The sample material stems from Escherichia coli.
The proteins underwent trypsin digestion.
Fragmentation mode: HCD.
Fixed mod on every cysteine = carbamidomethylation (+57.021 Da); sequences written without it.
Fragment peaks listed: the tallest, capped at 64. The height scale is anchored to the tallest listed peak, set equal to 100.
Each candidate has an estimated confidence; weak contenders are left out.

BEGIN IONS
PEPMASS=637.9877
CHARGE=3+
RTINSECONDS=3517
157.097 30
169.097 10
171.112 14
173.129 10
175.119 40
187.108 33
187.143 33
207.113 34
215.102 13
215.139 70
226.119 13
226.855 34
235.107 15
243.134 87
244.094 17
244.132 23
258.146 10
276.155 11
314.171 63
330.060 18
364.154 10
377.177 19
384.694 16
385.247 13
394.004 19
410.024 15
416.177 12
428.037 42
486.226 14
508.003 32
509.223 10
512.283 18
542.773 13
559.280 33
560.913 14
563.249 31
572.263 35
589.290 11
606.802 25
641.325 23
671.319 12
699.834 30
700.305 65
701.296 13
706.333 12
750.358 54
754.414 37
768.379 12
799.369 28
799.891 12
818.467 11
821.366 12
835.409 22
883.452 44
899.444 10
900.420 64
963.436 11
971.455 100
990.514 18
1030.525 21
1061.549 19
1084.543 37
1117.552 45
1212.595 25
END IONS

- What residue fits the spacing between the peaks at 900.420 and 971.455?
  Delta = 71.035; match: alanine (A) (residue mass 71.037).

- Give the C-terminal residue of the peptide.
  R = arginine.

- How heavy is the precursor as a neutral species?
  The calculation (m/z − 1.00728) × 3 returns 1910.941 Da.

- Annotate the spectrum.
  171.11 internal-AV; 175.12 y1; 215.14 a2; 243.13 b2; 244.09 internal-GEG; 258.15 internal-VTG; 314.17 b3; 377.18 y3; 385.25 internal-IATV; 486.23 y9^2; 542.77 y10^2; 606.80 y12^2; 671.32 y13^2; 699.83 y14^2; 700.31 y6; 750.36 y15^2; 768.38 b16^2; 799.37 y7; 799.89 y16^2; 835.41 y17^2; 900.42 y8; 971.46 y9; 1084.54 y10; 1212.60 y12

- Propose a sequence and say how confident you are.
  IEAVTGEGAIATVHADSDR 99%
Apparently also in the isolation window: GVSFEIEHVEK, 2+, precursor 637.32. Ions: 157.10 b2; 276.16 y2; 512.28 y4; 641.33 y5; 754.41 y6; 883.45 y7; 1030.53 y8; 1117.55 y9